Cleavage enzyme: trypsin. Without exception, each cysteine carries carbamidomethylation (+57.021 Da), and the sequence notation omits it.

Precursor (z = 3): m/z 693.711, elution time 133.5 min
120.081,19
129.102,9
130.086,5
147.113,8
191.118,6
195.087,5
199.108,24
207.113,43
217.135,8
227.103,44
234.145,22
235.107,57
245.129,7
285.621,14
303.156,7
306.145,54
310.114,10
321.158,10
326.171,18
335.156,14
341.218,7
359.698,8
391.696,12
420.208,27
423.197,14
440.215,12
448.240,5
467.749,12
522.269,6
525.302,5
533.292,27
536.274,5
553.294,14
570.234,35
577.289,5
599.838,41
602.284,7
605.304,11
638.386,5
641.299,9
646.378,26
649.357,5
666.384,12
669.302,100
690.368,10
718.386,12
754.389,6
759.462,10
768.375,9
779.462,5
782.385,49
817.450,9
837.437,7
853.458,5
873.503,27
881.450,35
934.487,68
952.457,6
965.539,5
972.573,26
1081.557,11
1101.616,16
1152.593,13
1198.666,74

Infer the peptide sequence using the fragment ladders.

Precursor neutral mass is 2078.111 Da (m/z 693.711, charge state 3+).

y-ion series, C-terminus onward, starting at 19.018 (water plus a proton):
y1 147.113: +128.095 = K
y2 234.145: +87.032 = S
y(n) 420.208: +186.063 = a gap, perhaps W, or A + D, or E + G
y(n) 533.292: +113.084 = L/I
y(n) 646.378: +113.086 = L/I
y(n) 759.462: +113.084 = L/I
y(n) 873.503: +114.041 = N
y(n) 972.573: +99.070 = V
y(n) 1101.616: +129.043 = E
y(n) 1198.666: +97.050 = P
The gap from the last y ion to the whole peptide (MH+) is 880.45, which corresponds to an unresolved gap

The b-ion series, read from the N-terminus, with a start of 1.007 (one proton):
b2 195.087: +194.080 = a gap, perhaps G + H
b3 310.114: +115.027 = D
b4 423.197: +113.083 = L/I
b5 570.234: +147.037 = M(+15.99)
b6 669.302: +99.068 = V
b7 782.385: +113.083 = L/I
b8 881.450: +99.065 = V

Result: {194.080}DLM[Oxidation]VLVPEVNLLL{186.063}SK, incomplete where a mass is shown. Mass does not tell L from I, so L stands for either.

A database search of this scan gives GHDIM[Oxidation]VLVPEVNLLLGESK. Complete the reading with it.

- GH: calculated 194.080, observed 194.080
- GE: calculated 186.064, observed 186.063
Its calculated mass is 2078.108 Da, and the precursor gives 2078.111.

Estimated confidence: almost certain
What each peak is:
m/z 147.113: y1
m/z 234.145: y2
m/z 420.208: y4
m/z 533.292: y5
m/z 646.378: y6
m/z 759.462: y7
m/z 873.503: y8
m/z 972.573: y9
m/z 1101.616: y10
m/z 1198.666: y11
m/z 599.838: y11 2+
m/z 195.087: b2
m/z 310.114: b3
m/z 423.197: b4
m/z 570.234: b5
m/z 285.621: b5 2+
m/z 669.302: b6
m/z 335.156: b6 2+
m/z 782.385: b7
m/z 391.696: b7 2+
m/z 881.450: b8
m/z 129.102: y1-H2O
m/z 130.086: y1-NH3
m/z 605.304: b6-CH4SO
m/z 718.386: b7-CH4SO
m/z 754.389: a7
m/z 853.458: a8
m/z 199.108: int(PE-CO)
m/z 227.103: int(PE)
m/z 326.171: int(VPE)
m/z 341.218: int(NLL)
m/z 440.215: int(PEVN)
m/z 553.294: int(PEVNL)
m/z 666.384: int(PEVNLL)